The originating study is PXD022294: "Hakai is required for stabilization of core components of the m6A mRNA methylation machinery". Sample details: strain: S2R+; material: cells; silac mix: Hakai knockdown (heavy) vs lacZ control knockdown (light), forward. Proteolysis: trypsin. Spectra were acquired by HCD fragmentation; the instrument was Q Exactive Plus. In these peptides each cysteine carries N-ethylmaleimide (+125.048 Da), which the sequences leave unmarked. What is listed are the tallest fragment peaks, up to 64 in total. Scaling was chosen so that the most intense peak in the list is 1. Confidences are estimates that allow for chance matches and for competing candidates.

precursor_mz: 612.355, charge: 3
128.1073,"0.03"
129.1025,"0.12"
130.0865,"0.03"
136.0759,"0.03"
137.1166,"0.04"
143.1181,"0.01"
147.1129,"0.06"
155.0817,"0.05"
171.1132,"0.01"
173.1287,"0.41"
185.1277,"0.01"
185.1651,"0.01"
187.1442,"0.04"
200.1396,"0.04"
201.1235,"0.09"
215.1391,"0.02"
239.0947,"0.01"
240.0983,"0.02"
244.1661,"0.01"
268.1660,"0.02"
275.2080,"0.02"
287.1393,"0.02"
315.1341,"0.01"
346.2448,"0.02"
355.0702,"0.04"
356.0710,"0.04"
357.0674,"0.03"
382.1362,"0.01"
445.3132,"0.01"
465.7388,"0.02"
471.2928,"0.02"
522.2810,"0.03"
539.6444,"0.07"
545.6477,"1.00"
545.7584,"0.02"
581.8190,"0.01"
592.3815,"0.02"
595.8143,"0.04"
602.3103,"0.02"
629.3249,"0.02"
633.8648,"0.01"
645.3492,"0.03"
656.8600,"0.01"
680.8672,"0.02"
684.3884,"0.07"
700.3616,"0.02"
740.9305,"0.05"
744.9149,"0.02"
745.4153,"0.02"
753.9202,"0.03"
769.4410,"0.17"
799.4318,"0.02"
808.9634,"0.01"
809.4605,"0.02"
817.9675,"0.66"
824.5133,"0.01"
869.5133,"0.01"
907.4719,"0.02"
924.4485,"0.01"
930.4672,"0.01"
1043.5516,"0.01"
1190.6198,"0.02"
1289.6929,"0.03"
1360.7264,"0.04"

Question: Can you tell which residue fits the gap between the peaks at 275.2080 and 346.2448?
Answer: Difference 71.0368, in line with alanine (A) (residue mass 71.0371).

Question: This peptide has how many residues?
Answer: Peptide length = 16 residues.

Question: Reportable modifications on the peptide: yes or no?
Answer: Modifications to report: none.

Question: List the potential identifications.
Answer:
- SIPGLTERFELFVAKK | 99%

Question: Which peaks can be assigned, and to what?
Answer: [(147.1129, "y1"), (275.2080, "y2"), (346.2448, "y3"), (445.3132, "y4"), (592.3815, "y5"), (633.8648, "y10(2+)"), (684.3884, "y11(2+)"), (740.9305, "y12(2+)"), (769.4410, "y13(2+)"), (817.9675, "y14(2+)"), (545.6477, "y14(3+)"), (201.1235, "b2"), (129.1025, "y1-18"), (130.0865, "y1-17"), (808.9634, "y14-18(2+)"), (809.4605, "y14-17(2+)"), (173.1287, "a2"), (143.1181, "int. GL-28"), (155.0817, "int. PG"), (171.1132, "int. GL"), (187.1442, "int. LT-28"), (200.1396, "int. AK"), (215.1391, "int. LT"), (268.1660, "int. IPG")]